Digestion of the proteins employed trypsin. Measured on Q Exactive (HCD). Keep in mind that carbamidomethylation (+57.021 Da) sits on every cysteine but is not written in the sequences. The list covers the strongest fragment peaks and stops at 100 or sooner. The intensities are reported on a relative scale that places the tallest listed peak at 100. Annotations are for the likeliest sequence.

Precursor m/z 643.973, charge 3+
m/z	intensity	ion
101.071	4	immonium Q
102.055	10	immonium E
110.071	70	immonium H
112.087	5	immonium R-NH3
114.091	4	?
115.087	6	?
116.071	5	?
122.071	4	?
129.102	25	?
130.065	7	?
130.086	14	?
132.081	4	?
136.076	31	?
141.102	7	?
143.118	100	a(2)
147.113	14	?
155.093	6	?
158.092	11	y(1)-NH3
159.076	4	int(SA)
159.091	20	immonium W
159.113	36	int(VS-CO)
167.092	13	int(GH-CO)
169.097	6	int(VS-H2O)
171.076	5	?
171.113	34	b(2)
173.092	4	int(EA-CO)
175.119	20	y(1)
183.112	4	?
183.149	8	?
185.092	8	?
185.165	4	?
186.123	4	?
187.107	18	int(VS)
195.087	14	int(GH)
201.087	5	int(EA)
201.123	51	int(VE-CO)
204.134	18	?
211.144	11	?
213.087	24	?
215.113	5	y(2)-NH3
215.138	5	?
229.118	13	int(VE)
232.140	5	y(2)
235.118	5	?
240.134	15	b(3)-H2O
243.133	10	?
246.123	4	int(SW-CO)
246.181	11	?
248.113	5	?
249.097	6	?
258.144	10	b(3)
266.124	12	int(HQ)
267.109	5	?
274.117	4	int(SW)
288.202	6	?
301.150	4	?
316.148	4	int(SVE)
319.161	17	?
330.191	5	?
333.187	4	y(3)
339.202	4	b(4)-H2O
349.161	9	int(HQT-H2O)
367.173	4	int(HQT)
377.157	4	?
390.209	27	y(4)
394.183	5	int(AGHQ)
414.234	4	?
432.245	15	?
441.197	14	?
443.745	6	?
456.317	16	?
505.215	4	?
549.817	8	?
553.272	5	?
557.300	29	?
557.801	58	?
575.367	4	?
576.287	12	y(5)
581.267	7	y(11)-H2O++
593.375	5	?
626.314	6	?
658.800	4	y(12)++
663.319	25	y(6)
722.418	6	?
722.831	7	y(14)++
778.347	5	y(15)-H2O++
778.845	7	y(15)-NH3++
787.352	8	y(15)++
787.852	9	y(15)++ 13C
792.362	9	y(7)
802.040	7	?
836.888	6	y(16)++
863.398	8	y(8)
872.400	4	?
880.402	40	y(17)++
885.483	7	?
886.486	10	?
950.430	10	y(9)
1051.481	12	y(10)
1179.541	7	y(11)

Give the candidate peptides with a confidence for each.
AVSVEAGHQTSAESWGTGR
Confidence: confident, 99%
Close rivals: none found

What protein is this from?
60S ribosomal protein L4, putative (bma-rpl-4, A0A0J9XN73), residues 61 to 79; the same sequence is also encoded elsewhere (other genes: 1).

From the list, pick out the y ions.
y1, y2, y3, y4, y5, y6, y7, y8, y9, y10, y11, y12, y14, y15, y16 and y17.

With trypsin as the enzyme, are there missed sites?
Zero missed sites.